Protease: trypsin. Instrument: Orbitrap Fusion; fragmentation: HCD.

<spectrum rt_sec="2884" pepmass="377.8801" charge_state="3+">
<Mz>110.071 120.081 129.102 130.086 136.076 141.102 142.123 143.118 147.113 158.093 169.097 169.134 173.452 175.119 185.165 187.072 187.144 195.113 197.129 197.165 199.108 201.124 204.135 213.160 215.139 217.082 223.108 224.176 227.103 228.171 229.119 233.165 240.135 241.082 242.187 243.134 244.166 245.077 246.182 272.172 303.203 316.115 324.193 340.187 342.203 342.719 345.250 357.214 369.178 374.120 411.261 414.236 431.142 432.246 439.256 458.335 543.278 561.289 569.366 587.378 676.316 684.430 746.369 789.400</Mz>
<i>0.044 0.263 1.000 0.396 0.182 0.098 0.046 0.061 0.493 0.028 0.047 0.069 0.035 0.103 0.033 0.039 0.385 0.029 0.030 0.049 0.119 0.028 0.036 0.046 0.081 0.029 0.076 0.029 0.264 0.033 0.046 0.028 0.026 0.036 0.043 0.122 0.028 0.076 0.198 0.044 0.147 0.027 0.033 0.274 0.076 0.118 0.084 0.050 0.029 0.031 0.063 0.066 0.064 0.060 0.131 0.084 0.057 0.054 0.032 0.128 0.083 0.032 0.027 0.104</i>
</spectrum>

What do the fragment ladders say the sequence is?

Precursor: m/z 377.8801; charge: 3+; neutral mass: 1130.618 Da.

y ions read from the C-terminal end; the starting point is water plus a proton (19.018):
y1 147.113: +128.095 = K
y2 246.182: +99.069 = V
y3 303.203: +57.021 = G
y4 432.246: +129.043 = E
y5 561.289: +129.043 = E
y6 676.316: +115.027 = D
y7 789.400: +113.084 = L/I
Beyond the last y ion, up to the whole peptide (MH+): 342.23 = a stretch of undetermined residues

The steps fix <gap 342.23>LDEEGVK, where a mass stands for residues that they leave open. Each L may be isoleucine.

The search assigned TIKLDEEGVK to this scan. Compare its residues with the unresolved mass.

342.23 = TIK (calculated 342.227)
The peptide's calculated mass is 1130.618 Da.

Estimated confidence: confident, 99%
Labelled peaks: 147.113 = y1, 246.182 = y2, 303.203 = y3, 432.246 = y4, 561.289 = y5, 676.316 = y6, 789.400 = y7, 215.139 = b2, 129.102 = y1-18, 130.086 = y1-17, 228.171 = y2-18, 414.236 = y4-18, 543.278 = y5-18, 197.129 = b2-18, 187.144 = a2, 316.115 = int(EEG), 357.214 = int(KLD), 374.120 = int(DEE), 431.142 = int(DEEG)
Probably mixed in: APEIVVK (2+), giving 169.097 = b2, 345.250 = y3, 458.335 = y4, 587.378 = y5, 684.430 = y6